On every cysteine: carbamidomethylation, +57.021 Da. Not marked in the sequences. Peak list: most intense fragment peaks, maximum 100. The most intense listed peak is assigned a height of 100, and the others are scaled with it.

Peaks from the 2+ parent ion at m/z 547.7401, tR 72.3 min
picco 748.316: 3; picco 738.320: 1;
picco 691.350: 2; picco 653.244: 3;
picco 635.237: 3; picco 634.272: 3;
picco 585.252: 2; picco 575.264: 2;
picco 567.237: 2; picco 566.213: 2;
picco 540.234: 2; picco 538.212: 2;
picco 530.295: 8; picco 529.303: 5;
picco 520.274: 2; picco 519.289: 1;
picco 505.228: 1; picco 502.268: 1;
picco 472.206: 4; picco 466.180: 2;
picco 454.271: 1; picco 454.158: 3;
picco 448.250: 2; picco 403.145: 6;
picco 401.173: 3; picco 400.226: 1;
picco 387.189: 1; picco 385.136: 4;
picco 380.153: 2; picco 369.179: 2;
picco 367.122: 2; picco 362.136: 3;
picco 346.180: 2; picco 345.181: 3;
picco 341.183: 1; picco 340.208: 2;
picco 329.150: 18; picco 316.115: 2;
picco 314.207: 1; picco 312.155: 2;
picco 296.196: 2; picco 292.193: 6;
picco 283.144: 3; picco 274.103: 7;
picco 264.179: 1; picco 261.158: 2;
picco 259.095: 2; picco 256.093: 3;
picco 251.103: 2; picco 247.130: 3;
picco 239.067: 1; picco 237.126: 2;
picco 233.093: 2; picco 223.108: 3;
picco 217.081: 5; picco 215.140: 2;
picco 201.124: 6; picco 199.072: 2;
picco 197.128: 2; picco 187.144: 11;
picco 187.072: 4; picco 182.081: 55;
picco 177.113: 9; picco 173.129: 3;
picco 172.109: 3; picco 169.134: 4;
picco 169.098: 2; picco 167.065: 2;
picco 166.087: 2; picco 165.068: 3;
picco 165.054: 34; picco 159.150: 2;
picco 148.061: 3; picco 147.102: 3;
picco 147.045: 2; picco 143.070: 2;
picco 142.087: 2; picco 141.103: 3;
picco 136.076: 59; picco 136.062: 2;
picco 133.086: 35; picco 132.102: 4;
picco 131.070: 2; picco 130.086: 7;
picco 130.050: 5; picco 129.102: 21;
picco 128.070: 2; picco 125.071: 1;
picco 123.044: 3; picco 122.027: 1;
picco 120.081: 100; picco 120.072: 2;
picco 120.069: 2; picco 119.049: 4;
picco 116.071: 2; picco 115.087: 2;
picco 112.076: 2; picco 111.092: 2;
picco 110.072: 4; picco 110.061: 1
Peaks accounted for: [(120.081, "immonium F"), (136.076, "immonium Y"), (182.081, "y1"), (329.150, "y2"), (274.103, "int(SEG)"), (201.124, "int(SL)"), (403.145, "int(SEGE)"), (217.081, "int(SE)"), (187.072, "int(EG)"), (635.237, "b6-H2O"), (256.093, "int(SEG-H2O)"), (173.129, "int(SL-CO)"), (223.108, "a2"), (653.244, "b6"), (362.136, "b3-H2O"), (748.316, "b7-H2O"), (199.072, "int(SE-H2O)"), (251.103, "b2"), (233.093, "b2-H2O"), (566.213, "b5"), (316.115, "int(EGE)"), (380.153, "b3"), (387.189, "int(GESL)")]
Sequences that fit:
  YSEGESLFY, probability 99%
Mods: none | Monoisotopic mass: 1093.4604 Da | Precursor error: +4.8 ppm | Explained intensity: 51% | Cleavages seen: 6 of 8 | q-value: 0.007 | Protein's organism: Homo sapiens | Observed mass: 1093.466 Da

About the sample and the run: Taxon: Homo sapiens. Recorded for this sample: strain: BT245; material: cells; genotype: H3K27M knockout (mutant H3F3A allele disrupted); health: diffuse midline glioma, H3K27-altered; treatment: untreated; medium: tumour stem medium; extract: HLA class I immunoprecipitation (W6/32). Which protease was used? None; the peptides were measured undigested. Note that the data were acquired on Orbitrap Exploris 480 with HCD fragmentation.